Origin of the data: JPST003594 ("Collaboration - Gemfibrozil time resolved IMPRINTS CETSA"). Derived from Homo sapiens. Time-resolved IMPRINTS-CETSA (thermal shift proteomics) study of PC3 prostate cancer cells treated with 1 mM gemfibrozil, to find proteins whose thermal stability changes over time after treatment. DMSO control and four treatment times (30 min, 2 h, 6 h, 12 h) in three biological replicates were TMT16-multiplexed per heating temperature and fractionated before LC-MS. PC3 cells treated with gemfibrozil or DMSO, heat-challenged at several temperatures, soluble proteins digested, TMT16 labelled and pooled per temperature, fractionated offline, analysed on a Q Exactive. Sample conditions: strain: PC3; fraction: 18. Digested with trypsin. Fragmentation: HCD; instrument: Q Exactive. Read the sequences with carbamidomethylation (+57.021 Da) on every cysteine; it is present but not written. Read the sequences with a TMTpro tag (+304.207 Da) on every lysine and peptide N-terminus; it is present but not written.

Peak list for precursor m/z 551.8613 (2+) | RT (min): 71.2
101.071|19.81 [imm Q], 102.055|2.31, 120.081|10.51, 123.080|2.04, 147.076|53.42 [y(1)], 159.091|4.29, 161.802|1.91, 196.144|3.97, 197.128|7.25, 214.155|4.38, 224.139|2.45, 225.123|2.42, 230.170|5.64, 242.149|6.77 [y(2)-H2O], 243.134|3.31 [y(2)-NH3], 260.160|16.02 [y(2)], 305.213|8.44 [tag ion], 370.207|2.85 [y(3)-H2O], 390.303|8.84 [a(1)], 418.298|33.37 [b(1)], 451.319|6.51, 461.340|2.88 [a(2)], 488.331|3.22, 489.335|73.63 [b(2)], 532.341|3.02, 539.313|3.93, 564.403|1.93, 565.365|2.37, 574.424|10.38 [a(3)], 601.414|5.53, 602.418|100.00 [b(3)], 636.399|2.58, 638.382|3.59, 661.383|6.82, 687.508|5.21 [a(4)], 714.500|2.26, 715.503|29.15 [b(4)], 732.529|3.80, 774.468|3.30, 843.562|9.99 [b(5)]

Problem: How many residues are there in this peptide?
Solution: Length: 7 residues.

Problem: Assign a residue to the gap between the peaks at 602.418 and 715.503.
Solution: Difference 113.085, in line with leucine or isoleucine (L/I) (residue mass 113.084).

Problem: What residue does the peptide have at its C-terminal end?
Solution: Glutamine, i.e. Q.

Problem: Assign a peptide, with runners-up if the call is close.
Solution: LALIQLQ - highly likely